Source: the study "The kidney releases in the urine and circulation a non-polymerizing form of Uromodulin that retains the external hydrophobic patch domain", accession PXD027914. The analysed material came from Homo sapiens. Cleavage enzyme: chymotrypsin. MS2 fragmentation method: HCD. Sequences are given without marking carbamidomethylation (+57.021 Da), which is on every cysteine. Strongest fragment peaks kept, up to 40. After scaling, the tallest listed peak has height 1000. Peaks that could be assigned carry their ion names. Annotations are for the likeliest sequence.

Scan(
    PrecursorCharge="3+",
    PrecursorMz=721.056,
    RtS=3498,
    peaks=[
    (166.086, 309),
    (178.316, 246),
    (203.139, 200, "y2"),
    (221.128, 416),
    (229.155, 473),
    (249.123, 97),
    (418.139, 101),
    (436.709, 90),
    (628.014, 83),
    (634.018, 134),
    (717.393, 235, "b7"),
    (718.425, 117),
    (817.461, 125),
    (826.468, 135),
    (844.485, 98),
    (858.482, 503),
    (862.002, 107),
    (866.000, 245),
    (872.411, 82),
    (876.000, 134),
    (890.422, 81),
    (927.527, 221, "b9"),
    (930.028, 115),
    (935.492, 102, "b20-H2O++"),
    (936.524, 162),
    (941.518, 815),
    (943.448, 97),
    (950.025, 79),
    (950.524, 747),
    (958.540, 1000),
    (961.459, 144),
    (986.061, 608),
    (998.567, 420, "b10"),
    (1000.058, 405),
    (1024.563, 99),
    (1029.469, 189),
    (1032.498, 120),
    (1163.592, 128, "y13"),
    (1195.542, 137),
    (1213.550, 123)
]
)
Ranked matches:
1. TKGPSVFPLAPSSKSTSGGTAAL: 60%
2. something else: 40%